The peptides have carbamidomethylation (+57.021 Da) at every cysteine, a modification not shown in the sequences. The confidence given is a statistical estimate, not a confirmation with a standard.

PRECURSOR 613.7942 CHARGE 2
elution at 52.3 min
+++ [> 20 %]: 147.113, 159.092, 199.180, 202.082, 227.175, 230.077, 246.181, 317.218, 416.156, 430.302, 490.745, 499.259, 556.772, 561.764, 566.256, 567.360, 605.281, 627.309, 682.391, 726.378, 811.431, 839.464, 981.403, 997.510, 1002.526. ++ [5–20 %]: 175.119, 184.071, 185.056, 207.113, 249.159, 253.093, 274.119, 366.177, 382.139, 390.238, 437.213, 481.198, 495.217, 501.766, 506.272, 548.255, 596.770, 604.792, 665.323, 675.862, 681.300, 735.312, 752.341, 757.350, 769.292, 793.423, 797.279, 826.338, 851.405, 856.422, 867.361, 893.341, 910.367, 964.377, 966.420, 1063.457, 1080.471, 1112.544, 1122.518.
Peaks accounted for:
mz,ion
147.11,y(1)
159.09,imm(W)
202.08,a(2)
230.08,b(2)
246.18,y(2)
253.09,int. DH
317.22,y(3)
366.18,int. DHL
416.16,b(3)
430.30,y(4)
437.21,int. DHLA
490.75,y(8)-NH3++
495.22,int. EDHL
499.26,y(8)++
548.26,y(9)-NH3++
556.77,y(9)++
567.36,y(5)
604.79,p-H2O++
605.28,p-NH3++
682.39,y(6)
769.29,a(6)
793.42,y(7)-H2O
797.28,b(6)
811.43,y(7)
893.34,b(7)-NH3
910.37,b(7)
964.38,b(8)-NH3
981.40,b(8)
997.51,y(8)
1080.47,b(9)
1112.54,y(9)
Likeliest peptide: NN[+0.9840]WEDHLAVK
Confidence in the match: 98%
Other possibilities: none close
PTMs: deamidation on N2
Mass error: +0.9 ppm
Protein match: Putative heat shock protein HSP 90-alpha A5 (HSP90AA5P, Q58FG0)
Organism: Homo sapiens
Neutral mass: 1225.574 Da
Order not fixed by the main ion series: none

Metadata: Taxon: Homo sapiens. Recorded for this sample: strain: NB4; material: cells; medium: RPMI-1640; method: label-free nanoLC-MS/MS, Q Exactive, Top10 HCD. Ions fragmented via HCD.